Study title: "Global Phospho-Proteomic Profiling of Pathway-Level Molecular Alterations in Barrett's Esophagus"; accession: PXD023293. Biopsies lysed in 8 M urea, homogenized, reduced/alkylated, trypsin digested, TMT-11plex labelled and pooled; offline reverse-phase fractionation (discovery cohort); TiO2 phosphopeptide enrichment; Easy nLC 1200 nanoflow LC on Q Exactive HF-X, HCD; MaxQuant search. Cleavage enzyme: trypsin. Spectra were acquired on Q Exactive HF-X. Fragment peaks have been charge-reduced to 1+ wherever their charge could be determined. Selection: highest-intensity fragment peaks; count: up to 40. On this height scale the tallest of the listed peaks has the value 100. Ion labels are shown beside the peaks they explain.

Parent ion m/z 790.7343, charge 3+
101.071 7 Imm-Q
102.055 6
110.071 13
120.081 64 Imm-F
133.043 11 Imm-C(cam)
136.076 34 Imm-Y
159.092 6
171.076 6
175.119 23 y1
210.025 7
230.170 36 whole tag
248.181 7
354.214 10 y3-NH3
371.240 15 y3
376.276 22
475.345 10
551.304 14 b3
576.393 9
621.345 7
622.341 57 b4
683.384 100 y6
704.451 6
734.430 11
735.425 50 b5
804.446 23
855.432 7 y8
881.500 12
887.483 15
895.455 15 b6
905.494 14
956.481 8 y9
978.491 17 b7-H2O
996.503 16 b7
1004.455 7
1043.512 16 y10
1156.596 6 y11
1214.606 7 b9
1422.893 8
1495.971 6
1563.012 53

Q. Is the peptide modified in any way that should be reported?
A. Yes, the peptide bears a TMT 6/10/11-plex tag on the N-terminus and carbamidomethylation on C6.

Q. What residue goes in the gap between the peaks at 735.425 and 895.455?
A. Gap of 160.030 observed, consistent with residue mass 160.031 for cysteine (C) with carbamidomethylation.

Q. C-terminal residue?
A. Arginine (R)

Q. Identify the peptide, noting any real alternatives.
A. (tmt)-SAYALC(cam)TFALSTGDPSQPVR (99%)

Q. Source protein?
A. Inosine triphosphate pyrophosphatase (ITPA, Q9BY32), residues 111 to 130.

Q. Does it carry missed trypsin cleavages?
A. None.